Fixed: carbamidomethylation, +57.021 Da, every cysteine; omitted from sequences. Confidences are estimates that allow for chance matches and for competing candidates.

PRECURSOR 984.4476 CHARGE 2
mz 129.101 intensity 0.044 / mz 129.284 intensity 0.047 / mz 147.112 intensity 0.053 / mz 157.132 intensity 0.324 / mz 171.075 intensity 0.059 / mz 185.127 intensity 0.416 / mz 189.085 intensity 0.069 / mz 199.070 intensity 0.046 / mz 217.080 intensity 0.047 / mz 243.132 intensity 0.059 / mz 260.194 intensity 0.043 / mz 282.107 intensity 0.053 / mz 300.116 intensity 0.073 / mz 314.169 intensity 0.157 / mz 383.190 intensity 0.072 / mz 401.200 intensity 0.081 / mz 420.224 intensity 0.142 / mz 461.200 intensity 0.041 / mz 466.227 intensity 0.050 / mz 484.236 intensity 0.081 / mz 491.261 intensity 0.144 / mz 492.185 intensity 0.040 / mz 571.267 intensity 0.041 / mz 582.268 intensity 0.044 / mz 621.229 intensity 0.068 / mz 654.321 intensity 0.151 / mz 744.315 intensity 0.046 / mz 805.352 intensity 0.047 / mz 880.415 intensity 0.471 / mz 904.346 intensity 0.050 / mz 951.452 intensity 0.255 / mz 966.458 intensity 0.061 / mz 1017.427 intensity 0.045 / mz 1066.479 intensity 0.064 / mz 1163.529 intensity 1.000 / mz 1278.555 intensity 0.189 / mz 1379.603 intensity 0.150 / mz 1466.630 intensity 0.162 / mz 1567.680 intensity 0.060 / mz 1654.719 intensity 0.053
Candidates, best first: {"ALESTSTDPN(deam)APEYACIK": "99%"}
Monoisotopic mass: 1966.8830 Da
Precursor mass error: -1.2 ppm
Order not shown by the fragments: A1-L2, P12-E13
Labelled peaks: y1-H2O (129.10); y1 (147.11); a2 (157.13); int ST-H2O (171.08); b2 (185.13); int ST (189.09); int ES-H2O (199.07); int ES (217.08); int LE (243.13); y2 (260.19); b3 (314.17); b4-H2O (383.19); b4 (401.20); y3 (420.22); int APEY (461.20); b5-H2O (484.24); y4 (491.26); b6-H2O (571.27); y10^2+ (582.27); int PEYAC (621.23); y5 (654.32); b8 (805.35); y7 (880.42); y8 (951.45); b10 (1017.43); y9 (1066.48); y10 (1163.53); y11 (1278.56); y12 (1379.60); y13 (1466.63); y14 (1567.68); y15 (1654.72)

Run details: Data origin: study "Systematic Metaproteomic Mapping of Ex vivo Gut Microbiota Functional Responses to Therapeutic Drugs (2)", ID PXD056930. Sample conditions: organism: human gut metagenome; material: feces (ex vivo cultured gut microbiota). For digestion, trypsin was used. Mass spectrometer: Orbitrap Exploris 480. Fragmentation method: HCD.